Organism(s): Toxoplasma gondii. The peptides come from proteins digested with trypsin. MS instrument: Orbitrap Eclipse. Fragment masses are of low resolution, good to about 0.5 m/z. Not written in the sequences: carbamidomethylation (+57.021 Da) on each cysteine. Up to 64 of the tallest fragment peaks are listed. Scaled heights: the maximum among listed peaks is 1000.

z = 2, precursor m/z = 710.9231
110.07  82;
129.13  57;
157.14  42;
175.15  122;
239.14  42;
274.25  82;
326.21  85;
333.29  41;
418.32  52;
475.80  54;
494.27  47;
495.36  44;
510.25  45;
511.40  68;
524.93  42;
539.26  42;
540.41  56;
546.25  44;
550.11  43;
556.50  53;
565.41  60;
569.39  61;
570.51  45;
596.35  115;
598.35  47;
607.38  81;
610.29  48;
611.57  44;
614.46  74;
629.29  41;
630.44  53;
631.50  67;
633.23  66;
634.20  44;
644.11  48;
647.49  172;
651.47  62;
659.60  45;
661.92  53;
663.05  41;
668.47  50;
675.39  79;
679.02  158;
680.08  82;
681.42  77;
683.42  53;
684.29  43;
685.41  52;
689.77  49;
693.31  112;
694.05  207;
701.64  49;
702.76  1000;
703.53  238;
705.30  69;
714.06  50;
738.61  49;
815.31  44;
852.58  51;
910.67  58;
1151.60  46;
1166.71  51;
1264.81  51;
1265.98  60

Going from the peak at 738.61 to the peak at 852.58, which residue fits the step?
That is a gap of 113.97, so it matches asparagine (N) (residue mass 114.04).

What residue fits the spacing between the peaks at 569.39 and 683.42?
The gap comes to 114.03. The residue that fits is asparagine (N), residue mass 114.04.

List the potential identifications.
RIVAENKVPAPAR
Posterior probability: 99%

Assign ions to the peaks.
129.13 (a1); 157.14 (y1-H2O); 175.15 (y1); 326.21 (y3-NH3); 494.27 (y5-NH3); 511.40 (y5); 569.39 (b5); 610.29 (y6); 683.42 (b6); 738.61 (y7); 852.58 (y8); 910.67 (b8); 1151.60 (y11); 1264.81 (y12)

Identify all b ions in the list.
b5, b6 and b8.

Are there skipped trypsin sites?
Missed cleavages: 2; C-terminal to R1 and K7.